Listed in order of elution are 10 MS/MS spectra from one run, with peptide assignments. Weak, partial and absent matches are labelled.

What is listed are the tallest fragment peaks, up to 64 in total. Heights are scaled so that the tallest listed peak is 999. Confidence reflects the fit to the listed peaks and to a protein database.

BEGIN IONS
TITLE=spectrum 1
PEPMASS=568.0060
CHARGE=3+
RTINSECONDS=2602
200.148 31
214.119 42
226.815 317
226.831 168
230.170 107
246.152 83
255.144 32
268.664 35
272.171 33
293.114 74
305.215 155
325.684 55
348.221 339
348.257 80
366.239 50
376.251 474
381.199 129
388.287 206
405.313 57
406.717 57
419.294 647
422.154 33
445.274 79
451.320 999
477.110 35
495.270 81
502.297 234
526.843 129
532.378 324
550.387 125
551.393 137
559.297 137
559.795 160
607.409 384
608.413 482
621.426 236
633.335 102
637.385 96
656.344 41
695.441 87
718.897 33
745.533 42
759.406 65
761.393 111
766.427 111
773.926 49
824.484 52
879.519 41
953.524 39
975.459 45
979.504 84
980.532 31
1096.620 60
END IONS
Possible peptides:
* K(+304.21)VYEEQGIK(+304.21) - likely
Interpreted peaks: 451.320 -> y_1 | 621.426 -> y_3 | 532.378 -> b_2 | 695.441 -> b_3 | 348.221 -> b_3^2 | 824.484 -> b_4 | 953.524 -> b_5 | 405.313 -> a_1 | 422.154 -> int(YEE) | 305.215 -> tag ion

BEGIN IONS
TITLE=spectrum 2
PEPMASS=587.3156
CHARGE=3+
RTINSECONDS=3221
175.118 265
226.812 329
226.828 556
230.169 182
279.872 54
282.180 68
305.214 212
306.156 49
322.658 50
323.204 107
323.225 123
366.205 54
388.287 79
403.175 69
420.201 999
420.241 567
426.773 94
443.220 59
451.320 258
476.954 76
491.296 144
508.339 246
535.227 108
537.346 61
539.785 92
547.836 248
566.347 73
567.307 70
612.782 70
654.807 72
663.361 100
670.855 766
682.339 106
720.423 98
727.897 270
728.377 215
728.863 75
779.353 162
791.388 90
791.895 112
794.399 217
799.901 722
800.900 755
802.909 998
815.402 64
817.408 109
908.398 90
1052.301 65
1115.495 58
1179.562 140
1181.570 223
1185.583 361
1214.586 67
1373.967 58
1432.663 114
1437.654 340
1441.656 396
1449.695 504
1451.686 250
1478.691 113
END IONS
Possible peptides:
* (+304.21)-N(+0.98)K(+304.21)ELMDNMR - near certain
Interpreted peaks: 175.118 -> y_1 | 306.156 -> y_2 | 420.201 -> y_3 | 535.227 -> y_4 | 779.353 -> y_6 | 908.398 -> y_7 | 670.855 -> y_8^2 | 420.241 -> b_1 | 426.773 -> b_2^2 | 491.296 -> b_3^2 | 547.836 -> b_4^2 | 727.897 -> b_7^2 | 403.175 -> y_3-NH3 | 305.214 -> tag ion

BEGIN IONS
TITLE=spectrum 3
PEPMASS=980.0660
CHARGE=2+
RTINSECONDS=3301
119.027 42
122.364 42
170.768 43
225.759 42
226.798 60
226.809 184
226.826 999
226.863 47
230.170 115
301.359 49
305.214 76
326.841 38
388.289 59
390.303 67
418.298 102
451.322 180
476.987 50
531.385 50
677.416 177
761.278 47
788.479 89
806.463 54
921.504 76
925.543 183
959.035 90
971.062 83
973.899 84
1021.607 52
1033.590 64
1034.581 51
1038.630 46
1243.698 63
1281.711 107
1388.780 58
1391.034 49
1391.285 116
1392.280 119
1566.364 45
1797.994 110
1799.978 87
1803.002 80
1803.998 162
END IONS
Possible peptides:
* (+304.21)-IIEQHINEPEK(+304.21) via the M+1 peak - near certain
Interpreted peaks: 451.322 -> y_1 | 677.416 -> y_3 | 806.463 -> y_4 | 1033.590 -> y_6 | 418.298 -> b_1 | 531.385 -> b_2 | 788.479 -> b_4 | 925.543 -> b_5 | 1038.630 -> b_6 | 1281.711 -> b_8 | 1021.607 -> b_6-NH3 | 390.303 -> a_1 | 971.062 -> precursor-NH3^2 | 305.214 -> tag ion

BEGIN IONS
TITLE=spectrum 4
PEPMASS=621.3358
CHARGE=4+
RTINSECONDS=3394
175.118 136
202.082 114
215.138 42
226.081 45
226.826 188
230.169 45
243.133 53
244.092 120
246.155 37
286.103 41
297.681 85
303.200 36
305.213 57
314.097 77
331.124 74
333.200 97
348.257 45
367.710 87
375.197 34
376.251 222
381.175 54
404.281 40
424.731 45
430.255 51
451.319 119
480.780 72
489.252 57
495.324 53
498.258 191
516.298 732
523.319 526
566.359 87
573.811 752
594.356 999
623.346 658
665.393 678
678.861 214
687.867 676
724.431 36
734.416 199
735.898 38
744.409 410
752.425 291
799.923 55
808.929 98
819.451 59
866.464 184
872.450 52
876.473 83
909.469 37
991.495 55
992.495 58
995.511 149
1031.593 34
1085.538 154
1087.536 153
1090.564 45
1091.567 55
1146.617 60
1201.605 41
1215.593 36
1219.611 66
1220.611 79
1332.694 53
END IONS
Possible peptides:
* (+304.21)-AFAASNELEVN(+0.98)ATHK(+304.21)DR - near certain
Interpreted peaks: 175.118 -> y_1 | 430.255 -> y_4^2 | 480.780 -> y_5^2 | 1031.593 -> y_6 | 516.298 -> y_6^2 | 1146.617 -> y_7 | 573.811 -> y_7^2 | 623.346 -> y_8^2 | 687.867 -> y_9^2 | 744.409 -> y_10^2 | 808.929 -> y_11^2 | 909.469 -> y_13^2 | 376.251 -> b_1 | 523.319 -> b_2 | 594.356 -> b_3 | 665.393 -> b_4 | 752.425 -> b_5 | 866.464 -> b_6 | 995.511 -> b_7 | 678.861 -> y_9-H2O^2 | 735.898 -> y_10-NH3^2 | 799.923 -> y_11-H2O^2 | 734.416 -> b_5-H2O | 1091.567 -> b_8-NH3 | 1220.611 -> b_9-NH3 | 348.257 -> a_1 | 495.324 -> a_2 | 566.359 -> a_3 | 724.431 -> a_5 | 202.082 -> int(SN) | 215.138 -> int(EL-CO) | 226.081 -> int(NE-H2O) | 243.133 -> int(EL) | 244.092 -> int(NE) | 331.124 -> int(SNE) | 305.213 -> tag ion

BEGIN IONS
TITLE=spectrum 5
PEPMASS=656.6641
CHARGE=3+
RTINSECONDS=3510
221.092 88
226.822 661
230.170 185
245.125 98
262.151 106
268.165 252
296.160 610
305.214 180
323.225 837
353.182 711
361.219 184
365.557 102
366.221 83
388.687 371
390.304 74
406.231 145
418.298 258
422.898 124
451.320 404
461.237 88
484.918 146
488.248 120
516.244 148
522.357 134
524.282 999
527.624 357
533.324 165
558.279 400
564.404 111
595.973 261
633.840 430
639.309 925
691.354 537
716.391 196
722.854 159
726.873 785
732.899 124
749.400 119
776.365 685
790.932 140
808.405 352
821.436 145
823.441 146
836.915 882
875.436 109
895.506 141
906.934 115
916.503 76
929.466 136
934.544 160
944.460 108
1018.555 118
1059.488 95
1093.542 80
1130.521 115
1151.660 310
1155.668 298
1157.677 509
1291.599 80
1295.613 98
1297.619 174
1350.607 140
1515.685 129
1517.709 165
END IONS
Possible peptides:
* (+304.21)-EAIGYADS(-18.01)VHDYVSR - likely
* (+304.21)-EAIGYAD(-18.01)SVHDYVSR - long shot
The fragments leave the site open.
Interpreted peaks for the leading candidate: 262.151 -> y_2 | 361.219 -> y_3 | 524.282 -> y_4 | 639.309 -> y_5 | 776.365 -> y_6 | 388.687 -> y_6^2 | 875.436 -> y_7 | 944.460 -> y_8 | 1059.488 -> y_9 | 1130.521 -> y_10 | 1350.607 -> y_12 | 1093.542 -> b_8 | 722.854 -> b_11^2 | 245.125 -> y_2-NH3 | 1517.709 -> y_14-NH3 | 305.214 -> tag ion

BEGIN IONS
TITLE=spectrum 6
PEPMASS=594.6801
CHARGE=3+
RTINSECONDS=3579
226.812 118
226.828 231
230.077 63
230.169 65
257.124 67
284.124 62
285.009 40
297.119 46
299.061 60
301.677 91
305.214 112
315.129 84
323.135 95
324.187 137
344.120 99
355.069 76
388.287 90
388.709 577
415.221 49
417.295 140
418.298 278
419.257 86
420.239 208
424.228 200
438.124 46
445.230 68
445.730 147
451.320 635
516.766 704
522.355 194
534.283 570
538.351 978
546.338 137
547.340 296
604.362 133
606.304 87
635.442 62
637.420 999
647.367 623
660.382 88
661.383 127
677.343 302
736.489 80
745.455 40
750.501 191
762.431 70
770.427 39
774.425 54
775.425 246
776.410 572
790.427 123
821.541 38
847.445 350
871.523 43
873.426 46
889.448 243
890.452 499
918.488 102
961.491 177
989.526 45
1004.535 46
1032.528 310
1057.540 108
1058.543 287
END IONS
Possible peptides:
* (+304.21)-NN(+0.98)IEANAIVSK(+304.21) - toss-up
* (+304.21)-N(+0.98)NIEANAIVSK(+304.21) - toss-up
The fragments leave the site open.
Interpreted peaks for the leading candidate: 451.320 -> y_1 | 538.351 -> y_2 | 637.420 -> y_3 | 750.501 -> y_4 | 821.541 -> y_5 | 419.257 -> b_1 | 534.283 -> b_2 | 647.367 -> b_3 | 776.410 -> b_4 | 847.445 -> b_5 | 961.491 -> b_6 | 1032.528 -> b_7 | 1004.535 -> a_7 | 257.124 -> int(ANA) | 297.119 -> int(EAN-H2O) | 315.129 -> int(EAN) | 305.214 -> tag ion

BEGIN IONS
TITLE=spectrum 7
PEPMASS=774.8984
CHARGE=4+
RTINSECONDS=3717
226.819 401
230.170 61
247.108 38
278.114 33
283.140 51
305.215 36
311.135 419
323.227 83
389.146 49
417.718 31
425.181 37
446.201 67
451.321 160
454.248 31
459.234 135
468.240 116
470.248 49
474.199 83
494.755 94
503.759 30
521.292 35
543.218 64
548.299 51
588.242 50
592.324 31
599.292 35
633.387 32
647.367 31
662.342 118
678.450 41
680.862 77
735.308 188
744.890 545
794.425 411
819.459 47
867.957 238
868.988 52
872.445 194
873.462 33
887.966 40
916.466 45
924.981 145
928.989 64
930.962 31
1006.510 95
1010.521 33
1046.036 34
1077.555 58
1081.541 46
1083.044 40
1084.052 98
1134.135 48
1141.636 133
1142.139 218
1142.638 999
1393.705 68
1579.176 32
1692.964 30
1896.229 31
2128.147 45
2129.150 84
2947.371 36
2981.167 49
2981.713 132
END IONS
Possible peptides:
* (+304.21)-TDAQNTAAYIGN(+0.98)GDRAETYTGGLK(+304.21) - likely
Interpreted peaks: 451.321 -> y_1 | 678.450 -> y_4 | 872.445 -> y_14^2 | 928.989 -> y_15^2 | 1010.521 -> y_16^2 | 1046.036 -> y_17^2 | 1081.541 -> y_18^2 | 521.292 -> b_2 | 592.324 -> b_3 | 1006.510 -> b_7 | 1077.555 -> b_8 | 1393.705 -> b_11-NH3 | 305.215 -> tag ion

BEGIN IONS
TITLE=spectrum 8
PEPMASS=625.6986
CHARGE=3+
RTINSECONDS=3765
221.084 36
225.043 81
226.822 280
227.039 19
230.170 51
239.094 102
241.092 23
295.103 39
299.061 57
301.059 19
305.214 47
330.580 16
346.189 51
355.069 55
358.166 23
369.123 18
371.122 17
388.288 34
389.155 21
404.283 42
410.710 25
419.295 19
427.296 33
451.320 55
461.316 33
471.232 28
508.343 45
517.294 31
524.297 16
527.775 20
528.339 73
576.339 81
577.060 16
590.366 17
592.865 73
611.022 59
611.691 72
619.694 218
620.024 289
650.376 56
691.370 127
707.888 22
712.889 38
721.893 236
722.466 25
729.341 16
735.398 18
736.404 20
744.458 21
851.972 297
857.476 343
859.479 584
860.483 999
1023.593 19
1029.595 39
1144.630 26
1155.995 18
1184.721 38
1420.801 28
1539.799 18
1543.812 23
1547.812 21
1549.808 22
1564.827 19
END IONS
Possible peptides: not identified

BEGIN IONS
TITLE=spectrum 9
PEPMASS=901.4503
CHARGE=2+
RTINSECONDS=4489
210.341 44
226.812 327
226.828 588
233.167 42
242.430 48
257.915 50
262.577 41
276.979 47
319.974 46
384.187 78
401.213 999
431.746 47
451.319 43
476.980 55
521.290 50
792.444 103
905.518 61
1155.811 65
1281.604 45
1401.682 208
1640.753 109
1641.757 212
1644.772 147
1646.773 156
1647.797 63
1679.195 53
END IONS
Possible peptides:
* (+304.21)-SQ(+0.98)ASLLSMYDPER - likely
Interpreted peaks: 401.213 -> y_3 | 1281.604 -> y_11 | 521.290 -> b_2 | 792.444 -> b_5 | 905.518 -> b_6 | 1401.682 -> b_10 | 384.187 -> y_3-NH3

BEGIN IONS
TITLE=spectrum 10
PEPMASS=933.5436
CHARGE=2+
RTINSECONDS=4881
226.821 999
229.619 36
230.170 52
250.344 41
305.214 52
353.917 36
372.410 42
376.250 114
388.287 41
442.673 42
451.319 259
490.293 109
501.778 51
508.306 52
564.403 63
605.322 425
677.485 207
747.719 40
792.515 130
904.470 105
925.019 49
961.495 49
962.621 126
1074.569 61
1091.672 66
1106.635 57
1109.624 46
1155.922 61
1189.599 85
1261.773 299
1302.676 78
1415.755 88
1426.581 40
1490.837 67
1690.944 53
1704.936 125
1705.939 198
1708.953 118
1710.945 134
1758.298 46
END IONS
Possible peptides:
* (+304.21)-ANN(+0.98)GIEGIDLLK(+304.21) - near certain
Interpreted peaks: 451.319 -> y_1 | 564.403 -> y_2 | 677.485 -> y_3 | 792.515 -> y_4 | 962.621 -> y_6 | 1091.672 -> y_7 | 1261.773 -> y_9 | 1490.837 -> y_11 | 376.250 -> b_1 | 490.293 -> b_2 | 605.322 -> b_3 | 904.470 -> b_6 | 961.495 -> b_7 | 1074.569 -> b_8 | 1189.599 -> b_9 | 1302.676 -> b_10 | 1415.755 -> b_11 | 305.214 -> tag ion

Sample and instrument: The peptides result from digestion with trypsin. Source instrument: Orbitrap Fusion Lumos.